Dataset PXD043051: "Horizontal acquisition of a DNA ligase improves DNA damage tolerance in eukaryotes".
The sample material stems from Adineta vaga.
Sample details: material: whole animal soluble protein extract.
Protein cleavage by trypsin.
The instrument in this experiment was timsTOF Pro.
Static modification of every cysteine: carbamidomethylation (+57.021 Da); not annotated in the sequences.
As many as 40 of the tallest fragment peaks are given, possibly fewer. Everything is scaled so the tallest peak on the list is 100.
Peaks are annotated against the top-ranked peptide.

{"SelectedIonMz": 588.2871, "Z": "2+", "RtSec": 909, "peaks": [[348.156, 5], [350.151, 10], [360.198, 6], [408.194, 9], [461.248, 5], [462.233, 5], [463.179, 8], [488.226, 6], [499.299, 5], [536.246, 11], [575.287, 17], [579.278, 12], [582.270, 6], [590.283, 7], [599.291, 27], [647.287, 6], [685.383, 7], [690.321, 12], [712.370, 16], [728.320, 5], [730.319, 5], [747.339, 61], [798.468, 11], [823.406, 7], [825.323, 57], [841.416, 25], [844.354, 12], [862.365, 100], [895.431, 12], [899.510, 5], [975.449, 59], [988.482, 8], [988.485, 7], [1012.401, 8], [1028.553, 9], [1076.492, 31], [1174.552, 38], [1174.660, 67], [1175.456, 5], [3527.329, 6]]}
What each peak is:
* 360.198 = y3+
* 461.248 = y4+
* 575.287 = y5+
* 690.321 = y6+
* 747.339 = y7+
* 862.365 = y8+
* 975.449 = y9+
* 488.226 = y9++
* 1076.492 = y10+
* 730.319 = y7-NH3+
* 844.354 = y8-H2O+
* 579.278 = precursor-H2O++
Putative peptide: VTLDGDNTANR
Certainty: almost certain
Other candidates: nothing close
PTMs: none
Mass error: +1.5 ppm
Bond coverage: 8 of 10
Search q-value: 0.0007
Residues the ladder does not order: A9-R11